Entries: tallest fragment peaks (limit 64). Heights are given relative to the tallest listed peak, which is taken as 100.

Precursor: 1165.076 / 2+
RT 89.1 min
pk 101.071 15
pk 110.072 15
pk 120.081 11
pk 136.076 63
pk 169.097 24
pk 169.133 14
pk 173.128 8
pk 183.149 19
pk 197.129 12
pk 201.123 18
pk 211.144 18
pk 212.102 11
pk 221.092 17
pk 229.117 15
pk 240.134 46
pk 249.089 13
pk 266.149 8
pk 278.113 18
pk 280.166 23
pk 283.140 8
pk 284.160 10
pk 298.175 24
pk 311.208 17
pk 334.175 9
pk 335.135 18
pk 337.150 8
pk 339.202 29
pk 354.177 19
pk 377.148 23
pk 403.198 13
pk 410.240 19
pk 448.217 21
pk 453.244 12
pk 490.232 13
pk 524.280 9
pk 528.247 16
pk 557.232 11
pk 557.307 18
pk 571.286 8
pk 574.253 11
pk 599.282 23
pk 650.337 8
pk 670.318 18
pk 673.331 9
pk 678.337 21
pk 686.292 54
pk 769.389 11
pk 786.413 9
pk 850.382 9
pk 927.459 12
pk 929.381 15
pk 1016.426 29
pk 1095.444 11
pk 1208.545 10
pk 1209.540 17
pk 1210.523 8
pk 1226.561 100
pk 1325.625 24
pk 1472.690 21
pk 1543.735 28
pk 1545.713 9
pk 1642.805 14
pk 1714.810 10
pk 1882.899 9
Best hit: IGYNPAAVAFVPISGWHGDNML
P(correct): 90%
Chemical formula: C108H157N27O29S
Theoretical neutral mass: 2328.1361 Da
Backbone bonds with an ion: 10 of 21
Protein: Elongation factor 1-alpha 1 (eEF1alpha1, P08736)
Organism: Drosophila melanogaster
Ion assignments: [(1226.561, "y11"), (136.076, "imm Y"), (686.292, "y6"), (240.134, "int. PAA"), (1016.426, "y9"), (339.202, "int. PAAV"), (1543.735, "y14"), (1325.625, "y12"), (298.175, "int. PIS"), (169.097, "int. PA"), (280.166, "int. PIS-H2O"), (599.282, "b6-NH3"), (448.217, "b4"), (678.337, "int. PISGWH"), (1472.690, "y13"), (183.149, "int. PI-CO"), (354.177, "int. NPAA"), (410.240, "int. PAAVA"), (670.318, "b7-NH3"), (201.123, "int. IS"), (278.113, "int. YN"), (557.307, "int. PAAVAF"), (211.144, "int. PI"), (335.135, "int. GYN"), (221.092, "int. GY"), (1209.540, "y11-NH3"), (528.247, "b5-NH3"), (110.072, "imm H"), (929.381, "y8"), (169.133, "int. VP-CO"), (1642.805, "y15"), (197.129, "int. VP"), (212.102, "int. NP"), (769.389, "b8-NH3"), (120.081, "imm F"), (1208.545, "y11-H2O"), (334.175, "b3"), (786.413, "b8"), (173.128, "int. IS-CO"), (283.140, "int. NPA")]

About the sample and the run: Organism(s): Drosophila melanogaster. Enzyme: trypsin. The instrument was Q Exactive, and the fragmentation method was HCD.